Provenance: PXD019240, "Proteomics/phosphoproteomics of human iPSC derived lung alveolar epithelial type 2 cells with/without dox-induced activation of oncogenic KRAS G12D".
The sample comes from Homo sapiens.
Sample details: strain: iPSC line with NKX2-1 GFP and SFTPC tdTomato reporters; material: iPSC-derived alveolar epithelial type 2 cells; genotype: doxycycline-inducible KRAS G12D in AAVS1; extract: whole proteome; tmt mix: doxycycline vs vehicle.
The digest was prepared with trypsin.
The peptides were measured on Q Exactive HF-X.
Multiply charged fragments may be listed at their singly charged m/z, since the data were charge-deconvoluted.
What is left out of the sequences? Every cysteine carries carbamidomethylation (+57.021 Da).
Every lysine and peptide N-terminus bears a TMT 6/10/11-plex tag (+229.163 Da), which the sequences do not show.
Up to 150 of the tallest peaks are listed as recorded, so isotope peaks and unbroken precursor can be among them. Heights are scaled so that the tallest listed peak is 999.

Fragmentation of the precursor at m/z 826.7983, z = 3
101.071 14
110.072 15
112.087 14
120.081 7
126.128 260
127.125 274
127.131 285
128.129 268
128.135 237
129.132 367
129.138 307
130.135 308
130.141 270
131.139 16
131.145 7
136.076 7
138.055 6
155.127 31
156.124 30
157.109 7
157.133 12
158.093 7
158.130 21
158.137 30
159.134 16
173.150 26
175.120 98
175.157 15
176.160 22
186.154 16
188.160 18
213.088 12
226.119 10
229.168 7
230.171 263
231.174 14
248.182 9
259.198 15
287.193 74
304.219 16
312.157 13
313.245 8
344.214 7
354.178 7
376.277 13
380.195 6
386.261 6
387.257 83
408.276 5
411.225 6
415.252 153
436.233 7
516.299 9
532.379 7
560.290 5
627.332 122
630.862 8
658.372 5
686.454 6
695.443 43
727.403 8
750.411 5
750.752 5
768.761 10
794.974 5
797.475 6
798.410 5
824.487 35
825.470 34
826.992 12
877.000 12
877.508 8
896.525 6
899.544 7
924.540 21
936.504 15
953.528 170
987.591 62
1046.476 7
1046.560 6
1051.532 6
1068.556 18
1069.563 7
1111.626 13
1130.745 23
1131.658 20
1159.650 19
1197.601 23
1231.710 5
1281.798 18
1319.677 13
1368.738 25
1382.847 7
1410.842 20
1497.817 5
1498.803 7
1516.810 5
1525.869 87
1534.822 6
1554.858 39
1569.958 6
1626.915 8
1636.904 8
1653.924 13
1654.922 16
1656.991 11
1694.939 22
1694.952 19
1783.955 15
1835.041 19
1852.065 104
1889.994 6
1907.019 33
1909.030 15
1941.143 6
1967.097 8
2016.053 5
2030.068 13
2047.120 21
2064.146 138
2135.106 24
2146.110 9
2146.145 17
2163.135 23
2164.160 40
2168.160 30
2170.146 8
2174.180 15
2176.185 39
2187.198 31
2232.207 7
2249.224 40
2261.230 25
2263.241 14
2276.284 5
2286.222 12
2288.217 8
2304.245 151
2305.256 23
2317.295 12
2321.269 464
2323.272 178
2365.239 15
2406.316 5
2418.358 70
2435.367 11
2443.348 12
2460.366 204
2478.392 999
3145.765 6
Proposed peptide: GQPDVVVKEDEEYKR
Conf.: secure
Intensity explained: 70%; From protein: Acetyl-CoA acetyltransferase, mitochondrial (ACAT1, P24752); Location: 244-258; Measured neutral mass: 2477.373 Da; Order not shown by the fragments: none
Fragment assignments: 2478.392 is precursor, 129.132 is reporter ion, 130.135 is reporter ion, 129.138 is reporter ion, 127.131 is reporter ion, 127.125 is reporter ion, 130.141 is reporter ion, 128.129 is reporter ion, 230.171 is tag ion, 126.128 is reporter ion, 128.135 is reporter ion, 953.528 is y5, 415.252 is b2, 2064.146 is y13, 627.332 is b4, 1852.065 is y11, 175.120 is y1, 1525.869 is b10, 387.257 is a2, 287.193 is b1, 695.443 is y3, 1554.858 is y8, 824.487 is y4, 1197.601 is y7, 2047.120 is y13-NH3, 924.540 is b7, 1410.842 is b9, 1835.041 is y11-NH3, 1068.556 is y6, 1281.798 is b8, 1654.922 is b11, 131.139 is reporter ion, 2174.180 is y14-H2O, 1783.955 is b12, 936.504 is y5-NH3, 259.198 is a1, 231.174 is tag ion iso1, 101.071 is immonium Q, 112.087 is immonium R-NH3, 312.157 is internal PDV, 1653.924 is y9, 877.000 is y10(2+), 1636.904 is b11-H2O, 1967.097 is y12, 877.508 is y10(2+) iso1, 1626.915 is a11, 532.379 is y2, 1382.847 is a9, 131.145 is reporter ion, 1069.563 is y6 iso1, 136.076 is immonium Y, 157.109 is y1-H2O, 158.093 is y1-NH3, 411.225 is internal PDVV, 1051.532 is y6-NH3